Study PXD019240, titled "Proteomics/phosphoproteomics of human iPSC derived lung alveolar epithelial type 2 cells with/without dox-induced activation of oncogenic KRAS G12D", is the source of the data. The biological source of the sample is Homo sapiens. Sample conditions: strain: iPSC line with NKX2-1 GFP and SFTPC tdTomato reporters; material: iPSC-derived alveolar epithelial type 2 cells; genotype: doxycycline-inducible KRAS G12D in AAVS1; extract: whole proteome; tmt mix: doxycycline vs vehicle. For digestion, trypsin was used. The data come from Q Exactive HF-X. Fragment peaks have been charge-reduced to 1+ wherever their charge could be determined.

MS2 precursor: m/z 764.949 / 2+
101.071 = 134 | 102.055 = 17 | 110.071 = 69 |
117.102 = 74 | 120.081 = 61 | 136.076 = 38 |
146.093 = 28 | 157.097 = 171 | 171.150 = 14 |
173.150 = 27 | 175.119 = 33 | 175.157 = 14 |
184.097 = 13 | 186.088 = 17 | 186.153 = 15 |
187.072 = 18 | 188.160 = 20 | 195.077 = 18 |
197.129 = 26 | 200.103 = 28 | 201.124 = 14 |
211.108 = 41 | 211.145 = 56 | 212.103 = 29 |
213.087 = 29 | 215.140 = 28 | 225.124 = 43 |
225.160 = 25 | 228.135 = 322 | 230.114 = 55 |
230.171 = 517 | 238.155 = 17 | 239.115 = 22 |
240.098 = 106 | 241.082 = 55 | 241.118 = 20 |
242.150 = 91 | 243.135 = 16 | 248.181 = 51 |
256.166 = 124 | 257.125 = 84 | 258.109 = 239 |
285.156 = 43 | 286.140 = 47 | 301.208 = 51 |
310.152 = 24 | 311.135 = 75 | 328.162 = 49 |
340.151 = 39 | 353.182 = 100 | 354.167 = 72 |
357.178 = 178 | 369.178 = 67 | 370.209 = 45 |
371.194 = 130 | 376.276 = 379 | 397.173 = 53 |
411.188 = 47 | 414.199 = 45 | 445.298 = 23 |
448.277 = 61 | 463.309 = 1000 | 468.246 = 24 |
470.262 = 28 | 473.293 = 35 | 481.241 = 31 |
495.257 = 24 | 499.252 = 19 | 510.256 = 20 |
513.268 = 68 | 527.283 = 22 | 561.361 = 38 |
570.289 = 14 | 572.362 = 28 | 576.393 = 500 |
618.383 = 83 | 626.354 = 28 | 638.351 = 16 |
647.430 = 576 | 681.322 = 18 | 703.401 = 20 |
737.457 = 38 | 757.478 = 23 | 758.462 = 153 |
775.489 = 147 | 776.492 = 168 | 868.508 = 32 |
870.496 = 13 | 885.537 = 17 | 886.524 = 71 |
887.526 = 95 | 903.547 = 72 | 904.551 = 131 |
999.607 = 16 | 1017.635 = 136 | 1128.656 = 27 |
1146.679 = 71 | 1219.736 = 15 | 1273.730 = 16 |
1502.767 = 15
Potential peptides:
1. GVVQELQQAISK[TMT6plex] 99%
Modified residues: a TMT 6/10/11-plex tag on K12; Calculated mass: 1527.8823 Da; Intensity explained: 70%; Bond coverage: 9 of 11; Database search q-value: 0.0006; Taxon: Homo sapiens; Precursor neutral mass: 1527.883 Da; Order not fixed by the main ion series: G1-V2, Q4-E5
Annotated peaks: 101.07 -> Imm-Q, 102.06 -> Imm-E, 157.10 -> b(2), 200.10 -> internal QA, 201.12 -> internal IS, 215.14 -> internal EL-CO, 225.12 -> internal EL-H2O, 228.14 -> internal VQ, 230.11 -> internal QE-CO, 230.17 -> cleaved tag, 238.16 -> b(3)-H2O, 240.10 -> internal QE-H2O, 242.15 -> internal LQ, 243.14 -> internal EL, 256.17 -> b(3), 257.13 -> internal QQ, 258.11 -> internal QE, 328.16 -> internal QQA, 353.18 -> internal QEL-H2O, 357.18 -> internal VQE, 370.21 -> internal LQQ, 371.19 -> internal QEL, 376.28 -> y(1), 445.30 -> y(2)-H2O, 463.31 -> y(2), 470.26 -> internal VQEL, 495.26 -> b(5)-H2O, 499.25 -> internal QELQ, 513.27 -> b(5), 576.39 -> y(3), 626.35 -> b(6), 647.43 -> y(4), 757.48 -> y(5)-H2O, 758.46 -> y(5)-NH3, 775.49 -> y(5), 885.54 -> y(6)-H2O, 886.52 -> y(6)-NH3, 903.55 -> y(6), 999.61 -> y(7)-NH3, 1128.66 -> y(8)-NH3, 1273.73 -> y(9)